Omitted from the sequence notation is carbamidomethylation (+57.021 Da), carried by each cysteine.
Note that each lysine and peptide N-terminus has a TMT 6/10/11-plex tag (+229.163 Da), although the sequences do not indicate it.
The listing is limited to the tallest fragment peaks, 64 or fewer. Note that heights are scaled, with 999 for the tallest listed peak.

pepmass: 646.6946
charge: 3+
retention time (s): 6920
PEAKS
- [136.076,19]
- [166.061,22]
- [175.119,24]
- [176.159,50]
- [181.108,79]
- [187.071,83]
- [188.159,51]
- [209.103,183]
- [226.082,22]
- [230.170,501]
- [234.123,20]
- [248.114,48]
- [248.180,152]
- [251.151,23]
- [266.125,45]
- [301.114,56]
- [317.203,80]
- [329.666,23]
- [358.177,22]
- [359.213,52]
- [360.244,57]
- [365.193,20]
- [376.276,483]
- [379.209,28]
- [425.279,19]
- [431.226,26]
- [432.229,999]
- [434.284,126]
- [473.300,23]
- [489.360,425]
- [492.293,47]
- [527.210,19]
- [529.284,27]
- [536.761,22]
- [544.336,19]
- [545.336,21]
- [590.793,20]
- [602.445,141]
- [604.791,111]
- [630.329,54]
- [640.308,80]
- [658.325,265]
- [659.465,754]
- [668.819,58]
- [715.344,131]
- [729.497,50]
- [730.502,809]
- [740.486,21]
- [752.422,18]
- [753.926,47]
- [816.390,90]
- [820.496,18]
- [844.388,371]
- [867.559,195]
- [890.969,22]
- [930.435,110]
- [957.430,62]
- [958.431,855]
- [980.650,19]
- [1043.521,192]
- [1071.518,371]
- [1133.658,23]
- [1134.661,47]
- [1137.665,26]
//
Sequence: SDPEGENIHAGLLK (almost certain, 99%)
Formula: C79[13C]8H142N20[15N]2O27; Calculated mass: 1937.0624 Da; Precursor error: -0.2 ppm; Intensity explained: 88%; Species: Homo sapiens; Neutral mass: 1937.062 Da
Annotated peaks: 181.108 int HA-CO | 187.071 int EG | 209.103 int HA | 230.170 tag ion | 251.151 int IH | 266.125 int HAG | 301.114 int GEN | 317.203 b1 | 365.193 int NIH | 376.276 y1 | 379.209 int IHAG | 432.229 b2 | 434.284 y6(2+) | 489.360 y2 | 527.210 int PEGEN | 529.284 b3 | 602.445 y3 | 604.791 b9(2+) | 630.329 a4 | 640.308 b10(2+) | 658.325 b4 | 659.465 y4 | 668.819 b11(2+) | 715.344 b5 | 730.502 y5 | 753.926 y12(2+) | 816.390 a6 | 844.388 b6 | 867.559 y6 | 930.435 a7 | 958.431 b7 | 980.650 y7 | 1043.521 a8 | 1071.518 b8

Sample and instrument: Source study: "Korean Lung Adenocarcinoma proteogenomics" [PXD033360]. The sample comes from Homo sapiens. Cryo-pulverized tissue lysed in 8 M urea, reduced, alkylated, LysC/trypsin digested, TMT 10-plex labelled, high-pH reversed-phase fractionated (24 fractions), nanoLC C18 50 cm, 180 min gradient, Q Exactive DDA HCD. The sample was digested using trypsin. Note that the data were acquired on Q Exactive with HCD fragmentation.